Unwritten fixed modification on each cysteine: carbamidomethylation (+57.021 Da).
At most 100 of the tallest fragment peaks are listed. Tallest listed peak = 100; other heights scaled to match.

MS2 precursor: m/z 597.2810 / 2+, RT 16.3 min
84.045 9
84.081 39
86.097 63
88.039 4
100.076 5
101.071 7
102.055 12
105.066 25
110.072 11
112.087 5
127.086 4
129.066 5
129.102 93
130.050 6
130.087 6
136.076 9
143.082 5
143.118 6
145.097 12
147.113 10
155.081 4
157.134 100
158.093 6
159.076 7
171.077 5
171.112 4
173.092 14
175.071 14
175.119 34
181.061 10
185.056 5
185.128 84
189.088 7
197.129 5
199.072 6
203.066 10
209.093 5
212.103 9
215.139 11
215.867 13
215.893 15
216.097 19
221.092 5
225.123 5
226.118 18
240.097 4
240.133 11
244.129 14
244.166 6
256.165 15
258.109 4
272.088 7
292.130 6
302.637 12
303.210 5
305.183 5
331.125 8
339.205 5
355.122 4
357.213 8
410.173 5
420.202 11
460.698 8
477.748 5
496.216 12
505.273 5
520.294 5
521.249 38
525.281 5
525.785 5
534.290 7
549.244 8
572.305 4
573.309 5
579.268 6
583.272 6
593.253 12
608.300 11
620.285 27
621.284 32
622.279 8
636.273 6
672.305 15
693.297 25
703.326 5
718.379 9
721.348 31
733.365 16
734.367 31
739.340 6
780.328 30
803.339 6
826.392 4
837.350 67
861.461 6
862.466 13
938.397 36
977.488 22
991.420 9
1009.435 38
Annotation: y1 at 175.119, y4 at 521.249, y5 at 636.273, y6 at 693.297, y7 at 780.328, y8 at 837.350, y9 at 938.397, y10 at 1009.435, b2 at 185.128, b3 at 256.165, b4 at 357.213, y1-NH3 at 158.093, y8-H2O++ at 410.173, y9-H2O++ at 460.698, y10-H2O at 991.420, y10-H2O++ at 496.216, b4-H2O at 339.205, a2 at 157.134, internal AT-CO at 145.097, internal AT-H2O at 155.081, internal TG at 159.076, internal AT at 173.092, imm. L/I at 86.097, imm. D at 88.039, imm. R-NH3 at 112.087
Rank 1: ALATGSGDCSVR (confidence 99%)
Mods: only the fixed ones | Molecular formula: C46H80N16O19S | Monoisotopic mass: 1192.5506 Da | Intensity explained: 43% | Cleavages seen: 8 of 11 | Observed mass: 1192.547 Da | Stretches of unproven order: A1-L2, C9-V11

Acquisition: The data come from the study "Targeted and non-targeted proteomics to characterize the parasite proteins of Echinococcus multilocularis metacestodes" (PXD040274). Sample from Echinococcus multilocularis. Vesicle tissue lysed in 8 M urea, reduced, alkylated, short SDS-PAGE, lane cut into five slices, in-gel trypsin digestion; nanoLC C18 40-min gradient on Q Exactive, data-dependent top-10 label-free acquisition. Conditions of this sample: material: metacestode vesicle tissue; method: nanoLC C18, Q Exactive, data-dependent label-free. The digestion used trypsin. Fragmentation = HCD.